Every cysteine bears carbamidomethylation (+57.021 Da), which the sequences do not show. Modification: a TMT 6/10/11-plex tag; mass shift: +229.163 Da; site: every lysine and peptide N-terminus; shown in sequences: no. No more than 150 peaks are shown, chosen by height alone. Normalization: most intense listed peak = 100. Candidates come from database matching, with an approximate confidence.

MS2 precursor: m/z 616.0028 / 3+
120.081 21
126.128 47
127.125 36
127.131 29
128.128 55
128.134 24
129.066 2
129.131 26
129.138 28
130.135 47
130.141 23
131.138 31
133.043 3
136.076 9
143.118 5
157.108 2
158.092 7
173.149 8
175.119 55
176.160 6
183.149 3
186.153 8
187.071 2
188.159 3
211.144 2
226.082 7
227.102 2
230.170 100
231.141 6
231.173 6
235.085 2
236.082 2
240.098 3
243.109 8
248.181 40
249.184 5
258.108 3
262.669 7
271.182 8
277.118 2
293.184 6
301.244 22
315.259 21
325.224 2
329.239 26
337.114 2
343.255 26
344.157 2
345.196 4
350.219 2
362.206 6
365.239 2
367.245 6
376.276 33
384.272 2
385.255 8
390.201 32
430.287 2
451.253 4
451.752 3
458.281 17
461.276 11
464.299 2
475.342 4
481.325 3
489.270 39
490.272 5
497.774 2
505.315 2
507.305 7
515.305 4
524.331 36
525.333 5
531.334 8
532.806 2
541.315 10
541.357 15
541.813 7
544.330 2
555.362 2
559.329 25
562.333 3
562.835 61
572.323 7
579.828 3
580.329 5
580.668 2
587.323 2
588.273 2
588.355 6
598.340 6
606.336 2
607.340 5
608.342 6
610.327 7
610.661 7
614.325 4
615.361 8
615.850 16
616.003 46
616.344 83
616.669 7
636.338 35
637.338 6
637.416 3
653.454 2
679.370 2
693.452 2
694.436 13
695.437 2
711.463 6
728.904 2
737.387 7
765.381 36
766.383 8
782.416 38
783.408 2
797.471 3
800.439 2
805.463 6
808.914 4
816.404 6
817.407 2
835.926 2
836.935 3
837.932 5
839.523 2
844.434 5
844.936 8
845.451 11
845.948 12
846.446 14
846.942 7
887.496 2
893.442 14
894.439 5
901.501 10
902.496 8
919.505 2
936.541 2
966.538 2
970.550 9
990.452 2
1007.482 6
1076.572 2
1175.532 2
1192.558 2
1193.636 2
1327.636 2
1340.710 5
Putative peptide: CVFEQNQGLPLRR - 99%
Calculated monoisotopic mass: 1844.9882 Da | Mass error: -0.9 ppm | Bonds covered: 10 of 12 | Protein: Amine oxidase [copper-containing] 3 (AOC3, Q16853) | Location: 430-442 | Organism: Homo sapiens
Peak annotations: y1 (175.119); y4 (541.357); y4 2+ (271.182); y6 (711.463); y7 (839.523); y9 2+ (541.315); y11 2+ (679.370); y12 2+ (728.904); b1 (390.201); b2 (489.270); b3 (636.338); b4 (765.381); b5 (893.442); b6 (1007.482); b8 (1192.558); y1-H2O (157.108); y1-NH3 (158.092); y4-NH3 (524.331); y4-NH3 2+ (262.669); y5-NH3 (637.416); y6-NH3 (694.436); y8-NH3 (936.541); y9-NH3 2+ (532.806); y10-NH3 (1193.636); y11-NH3 (1340.710); b6-NH3 (990.452); b8-NH3 (1175.532); a1 (362.206); a2 (461.276); a3 (608.342); a4 (737.387); precursor-NH3 3+ (610.327); precursor 3+ (616.003); internal PLR (367.245); imm F (120.081); imm C(cam) (133.043); cleaved tag (230.170); reporter (126.128); reporter (127.125); reporter (127.131); reporter (128.128); reporter (128.134); reporter (129.131); reporter (129.138); reporter (130.135); reporter (130.141); reporter (131.138); cleaved tag 13C (231.173); b2 13C (490.272); y4-NH3 13C (525.333); y9 2+ 13C (541.813); precursor-NH3 3+ 13C (610.661); b3 13C (637.338); y6-NH3 13C (695.437); b4 13C (766.383); b5 13C (894.439)

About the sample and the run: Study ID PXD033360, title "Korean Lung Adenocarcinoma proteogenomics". The specimen is from Homo sapiens. The digesting enzyme was trypsin. The spectra come from Q Exactive, and fragmentation was by HCD.